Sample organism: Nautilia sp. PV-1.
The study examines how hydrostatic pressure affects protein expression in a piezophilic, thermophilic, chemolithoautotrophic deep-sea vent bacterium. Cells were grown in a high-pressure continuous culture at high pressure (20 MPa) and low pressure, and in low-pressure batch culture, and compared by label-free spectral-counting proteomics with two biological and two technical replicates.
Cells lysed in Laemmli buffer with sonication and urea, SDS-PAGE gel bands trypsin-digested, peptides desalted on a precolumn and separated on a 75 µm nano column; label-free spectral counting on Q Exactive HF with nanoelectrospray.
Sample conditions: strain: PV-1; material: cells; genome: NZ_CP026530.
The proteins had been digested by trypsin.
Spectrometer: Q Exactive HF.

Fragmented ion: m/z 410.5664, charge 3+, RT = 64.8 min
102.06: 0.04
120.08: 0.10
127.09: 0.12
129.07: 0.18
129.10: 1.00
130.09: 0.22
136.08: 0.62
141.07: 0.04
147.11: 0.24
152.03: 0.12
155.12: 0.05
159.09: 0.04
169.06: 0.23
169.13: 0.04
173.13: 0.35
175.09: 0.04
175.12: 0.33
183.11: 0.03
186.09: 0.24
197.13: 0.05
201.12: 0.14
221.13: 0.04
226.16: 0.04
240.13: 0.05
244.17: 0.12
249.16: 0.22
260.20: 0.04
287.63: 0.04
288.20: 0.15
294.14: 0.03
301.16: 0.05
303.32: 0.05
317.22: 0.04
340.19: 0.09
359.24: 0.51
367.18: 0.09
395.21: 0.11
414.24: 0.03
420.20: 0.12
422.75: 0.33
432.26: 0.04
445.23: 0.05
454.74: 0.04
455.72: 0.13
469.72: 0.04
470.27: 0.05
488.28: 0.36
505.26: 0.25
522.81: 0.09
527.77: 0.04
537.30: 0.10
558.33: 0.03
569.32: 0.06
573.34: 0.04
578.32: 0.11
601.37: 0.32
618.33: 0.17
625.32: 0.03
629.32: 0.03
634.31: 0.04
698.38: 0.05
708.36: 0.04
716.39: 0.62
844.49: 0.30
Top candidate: GQTVKDLEALR, 0.99
Molecular formula: C52H92N16O18
Monoisotopic mass: 1228.6776 Da
Matched intensity: 40%
Backbone bonds with an ion: 8 of 10
Measured neutral mass: 1228.677 Da
Matched peaks:
ion	m/z
y1	175.12
y2	288.20
y3	359.24
y4	488.28
y5	601.37
y6	716.39
y7	844.49
y7 2+	422.75
y9 2+	522.81
b2	186.09
b6	629.32
y4-H2O	470.27
y6-H2O	698.38
y7-NH3 2+	414.24
y10-NH3 2+	578.32
b2-NH3	169.06
imm(E)	102.06